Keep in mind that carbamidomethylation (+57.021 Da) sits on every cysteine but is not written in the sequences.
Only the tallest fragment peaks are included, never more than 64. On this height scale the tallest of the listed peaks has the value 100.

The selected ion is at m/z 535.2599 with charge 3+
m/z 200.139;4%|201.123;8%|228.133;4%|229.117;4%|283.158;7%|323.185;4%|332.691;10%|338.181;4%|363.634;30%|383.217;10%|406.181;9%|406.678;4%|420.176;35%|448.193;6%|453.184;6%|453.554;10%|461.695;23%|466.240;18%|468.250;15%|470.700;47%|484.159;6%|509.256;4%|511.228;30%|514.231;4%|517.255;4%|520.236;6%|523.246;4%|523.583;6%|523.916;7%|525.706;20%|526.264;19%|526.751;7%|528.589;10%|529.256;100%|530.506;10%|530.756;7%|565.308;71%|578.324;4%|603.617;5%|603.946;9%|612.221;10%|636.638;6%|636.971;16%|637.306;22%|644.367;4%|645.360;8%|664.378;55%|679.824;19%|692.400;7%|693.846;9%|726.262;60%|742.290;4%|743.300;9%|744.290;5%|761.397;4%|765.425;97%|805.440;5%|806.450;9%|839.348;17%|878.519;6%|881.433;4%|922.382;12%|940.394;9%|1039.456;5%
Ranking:
1. HCGEQNLTVVQYR - near certain, 99%
Modified residues: only the fixed ones; Molecular formula: C67H106N22O22S; Error: +0.4 ppm; Neutral mass: 1602.758 Da
Ions assigned:
y2	338.18
y3	466.24
y4	565.31
y4²⁺	283.16
y5	664.38
y5²⁺	332.69
y6	765.43
y6²⁺	383.22
b4	484.16
b5	612.22
b6	726.26
b6²⁺	363.63
b7	839.35
b7²⁺	420.18
b8	940.39
b8²⁺	470.70
b9	1039.46
b9²⁺	520.24
b8-H2O	922.38
b8-H2O²⁺	461.70
b9-H2O²⁺	511.23
precursor-H2O³⁺	529.26
internal NL-CO	200.14
internal TV	201.12
internal NL	228.13

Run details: Sample details: run type: standard. The fragments were produced by HCD. The sample consists of synthetic peptides.